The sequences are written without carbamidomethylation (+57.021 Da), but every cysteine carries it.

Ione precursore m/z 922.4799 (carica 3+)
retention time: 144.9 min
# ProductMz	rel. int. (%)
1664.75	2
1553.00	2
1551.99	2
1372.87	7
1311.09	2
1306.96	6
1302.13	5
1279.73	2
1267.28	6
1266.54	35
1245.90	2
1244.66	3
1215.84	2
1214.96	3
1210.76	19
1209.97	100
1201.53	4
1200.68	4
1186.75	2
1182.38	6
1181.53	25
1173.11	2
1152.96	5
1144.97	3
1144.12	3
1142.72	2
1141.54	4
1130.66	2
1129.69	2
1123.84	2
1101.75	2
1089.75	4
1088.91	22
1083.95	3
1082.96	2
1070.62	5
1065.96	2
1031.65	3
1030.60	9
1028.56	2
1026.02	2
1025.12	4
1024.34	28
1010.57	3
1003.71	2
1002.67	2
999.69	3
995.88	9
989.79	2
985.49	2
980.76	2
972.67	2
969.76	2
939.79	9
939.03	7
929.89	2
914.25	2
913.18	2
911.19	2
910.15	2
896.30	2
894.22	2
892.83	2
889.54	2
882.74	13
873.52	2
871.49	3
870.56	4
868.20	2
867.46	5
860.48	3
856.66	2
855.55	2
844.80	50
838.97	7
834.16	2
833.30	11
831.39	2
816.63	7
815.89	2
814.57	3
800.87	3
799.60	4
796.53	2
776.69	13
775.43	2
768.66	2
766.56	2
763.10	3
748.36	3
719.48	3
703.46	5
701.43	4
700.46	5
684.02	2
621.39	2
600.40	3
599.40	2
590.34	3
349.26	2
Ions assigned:
b6 590.34
y5 599.40
y6 700.46
b7 719.48
y15^2 776.69
y7 799.60
y16^2 833.30
y25^3 844.80
y8 870.56
y17^2 882.74
b9 889.54
y18^2 939.03
y19^2 995.88
y9 999.69
y20^2 1024.34
y10 1070.62
y21^2 1088.91
b11 1101.75
y11 1141.54
y11 iso1 1142.72
y22^2 1152.96
y23^2 1181.53
y24^2 1209.97
b12 1214.96
b12 iso1 1215.84
y25^2 1266.54
b14 1372.87
Best hit: YAIGGQEGLLVLGTDHAAEAVTGFFTK, very strong
PTMs: none; Explained intensity: 61%; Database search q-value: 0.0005; From protein: NH(3)-dependent NAD(+) synthetase (nadE, P08164); Organism: Bacillus subtilis; Cleavage: one end was not made by the enzyme; Stretches of unproven order: Y1-A2, G13-T14, D15-H16, G23-K27

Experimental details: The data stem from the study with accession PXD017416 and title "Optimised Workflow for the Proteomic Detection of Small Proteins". organism=Bacillus subtilis subsp. subtilis str. 168. Experimental condition: strain: 168 trp+; material: cells; extract: trypsin digest; method: LTQ Orbitrap Elite, CID. Protease for the digest: trypsin. Fragmentation was carried out by CID. Expect fragment mass errors of up to 0.5 m/z.